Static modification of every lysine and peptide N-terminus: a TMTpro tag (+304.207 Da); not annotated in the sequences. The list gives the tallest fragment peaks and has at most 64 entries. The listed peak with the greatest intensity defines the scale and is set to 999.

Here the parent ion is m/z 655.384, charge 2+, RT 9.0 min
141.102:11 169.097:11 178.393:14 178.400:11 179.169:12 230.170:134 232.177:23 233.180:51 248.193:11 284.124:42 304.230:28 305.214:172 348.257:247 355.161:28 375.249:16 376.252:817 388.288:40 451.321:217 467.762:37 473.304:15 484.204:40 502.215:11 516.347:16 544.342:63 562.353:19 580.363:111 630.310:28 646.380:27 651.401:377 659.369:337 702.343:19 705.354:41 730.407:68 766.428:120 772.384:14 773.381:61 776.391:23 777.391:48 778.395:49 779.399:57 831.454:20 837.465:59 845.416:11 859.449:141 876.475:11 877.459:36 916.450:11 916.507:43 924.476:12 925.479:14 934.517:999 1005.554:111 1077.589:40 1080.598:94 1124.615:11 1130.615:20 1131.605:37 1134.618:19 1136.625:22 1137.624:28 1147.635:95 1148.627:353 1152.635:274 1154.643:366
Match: APADAEK
How sure: confident
Formula: C45[13C]14H98N10[15N]4O18
Calculated monoisotopic mass: 1308.7535 Da
Backbone bonds with an ion: 6 of 6
Protein match: Nascent polypeptide-associated complex subunit beta-1 (EGD1, Q02642)
Order not fixed by the main ion series: none
What each peak is:
- int. PA-CO, 141.102
- int. PA, 169.097
- int. PAD, 284.124
- intact tag, 305.214
- a1, 348.257
- int. PADA, 355.161
- b1, 376.252
- y1, 451.321
- y6 2+, 467.762
- b2, 473.304
- int. PADAE, 484.204
- a3, 516.347
- b3, 544.342
- y2-H2O, 562.353
- y2, 580.363
- p-H2O 2+, 646.380
- y3, 651.401
- b4, 659.369
- b5, 730.407
- y4, 766.428
- a6, 831.454
- y5, 837.465
- b6, 859.449
- y6-H2O, 916.507
- y6, 934.517

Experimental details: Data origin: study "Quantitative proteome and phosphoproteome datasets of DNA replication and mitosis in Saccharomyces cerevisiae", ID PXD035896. The origin of the sample is Saccharomyces cerevisiae. The sample: strain: W303; material: cells; genotype: wild type; medium: YEPD (yeast extract, peptone, glucose); method: TMT isobaric labelling. The proteins underwent trypsin digestion. Ion dissociation was performed by HCD.